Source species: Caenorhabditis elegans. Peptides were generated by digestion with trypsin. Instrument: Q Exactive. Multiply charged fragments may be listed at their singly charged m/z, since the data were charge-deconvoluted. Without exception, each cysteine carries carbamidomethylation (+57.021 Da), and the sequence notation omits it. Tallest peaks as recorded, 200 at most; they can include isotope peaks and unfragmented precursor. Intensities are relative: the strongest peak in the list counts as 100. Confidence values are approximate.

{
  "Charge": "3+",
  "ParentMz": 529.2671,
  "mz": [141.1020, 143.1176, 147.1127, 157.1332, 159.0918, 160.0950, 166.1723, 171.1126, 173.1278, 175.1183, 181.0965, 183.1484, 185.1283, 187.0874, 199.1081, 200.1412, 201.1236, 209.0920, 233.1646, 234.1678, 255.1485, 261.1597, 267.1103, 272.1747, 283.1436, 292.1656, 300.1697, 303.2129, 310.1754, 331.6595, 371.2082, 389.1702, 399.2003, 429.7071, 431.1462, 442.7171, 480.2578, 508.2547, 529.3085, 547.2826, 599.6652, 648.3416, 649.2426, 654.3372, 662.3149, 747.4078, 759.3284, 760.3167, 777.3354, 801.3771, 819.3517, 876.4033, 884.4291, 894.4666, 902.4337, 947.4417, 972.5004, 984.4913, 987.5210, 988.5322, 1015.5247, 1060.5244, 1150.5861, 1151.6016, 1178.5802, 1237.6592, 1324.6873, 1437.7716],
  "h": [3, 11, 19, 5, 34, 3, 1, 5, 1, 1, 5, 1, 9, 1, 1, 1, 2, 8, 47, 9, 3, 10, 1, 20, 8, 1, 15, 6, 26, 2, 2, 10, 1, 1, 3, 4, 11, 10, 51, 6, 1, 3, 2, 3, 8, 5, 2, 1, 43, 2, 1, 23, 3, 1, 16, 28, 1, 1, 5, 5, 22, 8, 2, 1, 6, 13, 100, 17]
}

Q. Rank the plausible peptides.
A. EPLWIAVN(deam)DEDRK
Match confidence: 0.99

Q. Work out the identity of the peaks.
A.
777.3354	y_6
159.0918	imm(W)
947.4417	y_8
876.4033	y_7
147.1127	y_1
389.1702	y_6++
508.2547	b_4-H2O
662.3149	y_5
1060.5244	y_9
209.0920	b_2-H2O
547.2826	y_4
303.2129	y_2
160.0950	imm(W) isotope
759.3284	y_6-H2O
331.6595	y_5++
371.2082	int WIA
760.3167	y_6-NH3
199.1081	a_2

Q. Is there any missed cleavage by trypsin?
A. Yes: after R12 (1 in all).

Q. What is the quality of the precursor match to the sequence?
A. The deviation from the calculated m/z of 529.2667 is +0.7 ppm.

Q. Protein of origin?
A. WW domain-containing protein ZK1098.1 (prp-40, P34600), residues 328 to 340.